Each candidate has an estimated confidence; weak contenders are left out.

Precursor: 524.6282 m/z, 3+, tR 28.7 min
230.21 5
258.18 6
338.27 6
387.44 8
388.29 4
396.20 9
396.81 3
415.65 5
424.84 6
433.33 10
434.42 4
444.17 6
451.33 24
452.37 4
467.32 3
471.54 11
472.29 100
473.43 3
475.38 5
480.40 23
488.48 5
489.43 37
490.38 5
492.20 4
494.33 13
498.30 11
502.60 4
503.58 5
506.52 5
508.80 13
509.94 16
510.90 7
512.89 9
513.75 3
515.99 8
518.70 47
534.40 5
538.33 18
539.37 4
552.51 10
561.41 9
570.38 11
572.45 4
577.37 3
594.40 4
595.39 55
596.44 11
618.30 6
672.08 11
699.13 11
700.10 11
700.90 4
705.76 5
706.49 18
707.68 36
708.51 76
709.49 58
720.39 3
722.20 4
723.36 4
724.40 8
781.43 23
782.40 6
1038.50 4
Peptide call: (+304.21)-KTPC(+57.02)GEGSK(+304.21)
Confidence: more likely than not
Could also be: K(+304.21)TPC(+57.02)GEGSK(+304.21) - less likely
Too few site-determining ions to place the modification firmly.
Source protein: Small ribosomal subunit protein uS10 (RPS20, P60866); Protein positions: 67-75; Organism: Homo sapiens; Observed mass: 1570.863 Da
Identified fragments under the best match:
230.21 5 unknown
258.18 6 unknown
338.27 6 unknown
387.44 8 unknown
388.29 4 unknown
396.20 9 b4 2+
396.81 3 unknown
415.65 5 unknown
424.84 6 b5 2+
433.33 10 b1
434.42 4 unknown
444.17 6 unknown
451.33 24 y1
452.37 4 y1 isotope
467.32 3 unknown
471.54 11 y6 2+
472.29 100 unknown
473.43 3 unknown
475.38 5 unknown
480.40 23 b6-H2O 2+
488.48 5 unknown
489.43 37 b6 2+
490.38 5 unknown
492.20 4 unknown
494.33 13 unknown
498.30 11 unknown
502.60 4 unknown
503.58 5 unknown
506.52 5 unknown
508.80 13 b7-H2O 2+
509.94 16 unknown
510.90 7 unknown
512.89 9 unknown
513.75 3 unknown
515.99 8 unknown
518.70 47 prec-H2O 3+
534.40 5 b2
538.33 18 y2
539.37 4 y2 isotope
552.51 10 b8-H2O 2+
561.41 9 b8 2+ or y8-H2O 2+
570.38 11 y8 2+
572.45 4 unknown
577.37 3 y3-H2O
594.40 4 unknown
595.39 55 y3
596.44 11 y3 isotope
618.30 6 unknown
672.08 11 unknown
699.13 11 unknown
700.10 11 unknown
700.90 4 unknown
705.76 5 unknown
706.49 18 unknown
707.68 36 unknown
708.51 76 unknown
709.49 58 unknown
720.39 3 unknown
722.20 4 unknown
723.36 4 unknown
724.40 8 y4
781.43 23 y5
782.40 6 y5 isotope
1038.50 4 y7

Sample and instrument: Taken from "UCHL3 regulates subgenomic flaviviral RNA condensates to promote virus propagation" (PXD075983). The sample under study is from Homo sapiens. Sample details: strain: HEK293; material: streptavidin pulldown of cell lysate; extract: biotinylated proteins (BASU proximity labelling, streptavidin enrichment); mixed conditions: ZIKV sfRNA-BoxB or control RNA motif, Zika virus or mock infection. Digestion protease: trypsin. Fragmentation: CID; instrument: Q Exactive HF. Fragment m/z values are accurate only to about 0.5.